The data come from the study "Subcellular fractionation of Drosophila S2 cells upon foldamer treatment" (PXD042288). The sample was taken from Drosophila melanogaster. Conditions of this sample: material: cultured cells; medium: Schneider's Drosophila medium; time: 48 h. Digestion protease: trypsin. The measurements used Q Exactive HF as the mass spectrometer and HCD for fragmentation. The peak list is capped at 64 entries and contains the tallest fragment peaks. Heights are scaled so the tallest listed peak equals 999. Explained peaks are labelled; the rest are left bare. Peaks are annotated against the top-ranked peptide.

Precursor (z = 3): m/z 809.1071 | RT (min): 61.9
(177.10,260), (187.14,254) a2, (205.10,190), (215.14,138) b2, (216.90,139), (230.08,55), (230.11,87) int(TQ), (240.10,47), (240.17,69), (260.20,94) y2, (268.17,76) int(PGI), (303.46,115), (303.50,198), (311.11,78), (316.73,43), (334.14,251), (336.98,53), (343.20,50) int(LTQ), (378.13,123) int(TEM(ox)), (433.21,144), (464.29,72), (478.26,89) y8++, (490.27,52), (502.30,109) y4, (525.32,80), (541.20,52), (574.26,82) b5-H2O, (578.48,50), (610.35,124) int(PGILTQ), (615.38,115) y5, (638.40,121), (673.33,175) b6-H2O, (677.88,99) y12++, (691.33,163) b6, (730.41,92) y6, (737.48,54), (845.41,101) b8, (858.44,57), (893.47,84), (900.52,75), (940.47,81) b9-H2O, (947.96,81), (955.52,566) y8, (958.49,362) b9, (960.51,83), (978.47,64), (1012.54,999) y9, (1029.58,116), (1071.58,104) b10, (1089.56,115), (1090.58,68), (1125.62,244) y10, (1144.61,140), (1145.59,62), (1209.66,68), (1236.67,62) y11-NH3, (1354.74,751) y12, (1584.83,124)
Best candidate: TITEM(ox)VPGILTQLGPQDINQLK (almost certain)
Mods: oxidation on M5
Elemental formula: C106H181N27O35S
Theoretical neutral mass: 2424.2934 Da
Explained intensity: 61%
Cleavages seen: 12 of 21
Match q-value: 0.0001
Protein match: Transcription factor BTF3 (bic, Q9U9Q7)
Organism: Drosophila melanogaster
Looks chimeric with: GFEVVYM(ox)TEPIDEYVIQHLK/3 at m/z 809.40, with b2 205.10, b3 334.14, b4 433.21, y4 525.32, y5 638.40, y8 1029.58, y9 1144.61, y13 1584.83